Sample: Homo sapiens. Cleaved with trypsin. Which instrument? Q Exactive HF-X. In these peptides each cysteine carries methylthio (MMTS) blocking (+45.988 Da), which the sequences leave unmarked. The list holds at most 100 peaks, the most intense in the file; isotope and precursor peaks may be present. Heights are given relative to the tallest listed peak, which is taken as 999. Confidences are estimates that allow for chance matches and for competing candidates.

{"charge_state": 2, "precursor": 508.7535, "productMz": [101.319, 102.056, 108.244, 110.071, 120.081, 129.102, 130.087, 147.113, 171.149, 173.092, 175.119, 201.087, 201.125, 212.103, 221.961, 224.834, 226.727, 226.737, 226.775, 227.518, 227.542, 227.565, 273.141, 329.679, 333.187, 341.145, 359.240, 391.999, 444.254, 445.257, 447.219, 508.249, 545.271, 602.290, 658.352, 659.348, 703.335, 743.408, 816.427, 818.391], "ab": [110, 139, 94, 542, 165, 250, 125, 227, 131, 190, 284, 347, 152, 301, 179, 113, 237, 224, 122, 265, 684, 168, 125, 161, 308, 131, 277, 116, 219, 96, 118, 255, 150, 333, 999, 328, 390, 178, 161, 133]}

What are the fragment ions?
[(102.056, "imm E"), (173.092, "a2"), (175.119, "y1"), (201.087, "b2"), (273.141, "y5^2"), (333.187, "y3"), (545.271, "y5"), (602.290, "y6"), (703.335, "y7"), (816.427, "y8")]

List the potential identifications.
AEITGPDGTR
Confidence: 0.99

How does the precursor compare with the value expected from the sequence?
Error in ppm: -1.0 (calculated m/z 508.7540).

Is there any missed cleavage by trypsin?
Missed sites: 0.

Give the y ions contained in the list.
y1, y3, y5, y6, y7 and y8.